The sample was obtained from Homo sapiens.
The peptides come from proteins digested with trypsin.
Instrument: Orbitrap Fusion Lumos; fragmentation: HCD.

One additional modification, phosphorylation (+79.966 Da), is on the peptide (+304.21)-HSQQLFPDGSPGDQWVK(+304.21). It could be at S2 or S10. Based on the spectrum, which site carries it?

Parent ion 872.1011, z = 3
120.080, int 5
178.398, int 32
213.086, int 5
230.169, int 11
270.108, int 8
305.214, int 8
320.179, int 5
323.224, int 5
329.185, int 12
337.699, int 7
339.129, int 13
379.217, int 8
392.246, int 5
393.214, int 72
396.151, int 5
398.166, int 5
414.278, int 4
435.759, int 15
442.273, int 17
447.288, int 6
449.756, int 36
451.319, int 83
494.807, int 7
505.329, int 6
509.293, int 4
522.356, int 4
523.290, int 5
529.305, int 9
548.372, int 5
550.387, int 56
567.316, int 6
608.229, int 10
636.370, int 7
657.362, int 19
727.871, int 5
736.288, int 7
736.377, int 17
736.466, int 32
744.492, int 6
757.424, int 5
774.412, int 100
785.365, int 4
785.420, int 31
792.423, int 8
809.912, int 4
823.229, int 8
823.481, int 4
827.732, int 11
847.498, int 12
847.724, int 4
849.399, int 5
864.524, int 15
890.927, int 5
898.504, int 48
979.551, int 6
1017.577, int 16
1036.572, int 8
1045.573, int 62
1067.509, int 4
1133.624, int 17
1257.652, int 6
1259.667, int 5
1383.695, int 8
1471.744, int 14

The site of modification is S10; the peptide is (+304.21)-HSQQLFPDGS(+79.97)PGDQWVK(+304.21). Fits S10, not S2: b4^2 at 393.214, b5 at 898.504 and b6 at 1045.573.

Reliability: 99%
Interpreted peaks: {"Imm-F": 120.080, "internal PD": 213.086, "internal PDG": 270.108, "cleaved tag": 305.214, "b3-18^2": 320.179, "b3^2": 329.185, "b4^2": 393.214, "internal PGDQ": 398.166, "a1": 414.278, "b1": 442.273, "b5^2": 449.756, "y1": 451.319, "b6^2": 523.290, "b2": 529.305, "y2": 550.387, "y7^2": 567.316, "b3": 657.362, "y11-98^2": 736.377, "y3": 736.466, "a4": 757.424, "y11^2": 785.365, "b4": 785.420, "y12-98^2": 809.912, "y4-17": 847.498, "y4": 864.524, "b14-98^2": 890.927, "b5": 898.504, "y5": 979.551, "a6": 1017.577, "y6": 1036.572, "b6": 1045.573, "y7": 1133.624, "b8": 1257.652, "y9-98": 1259.667, "b10-98": 1383.695, "y11-98": 1471.744}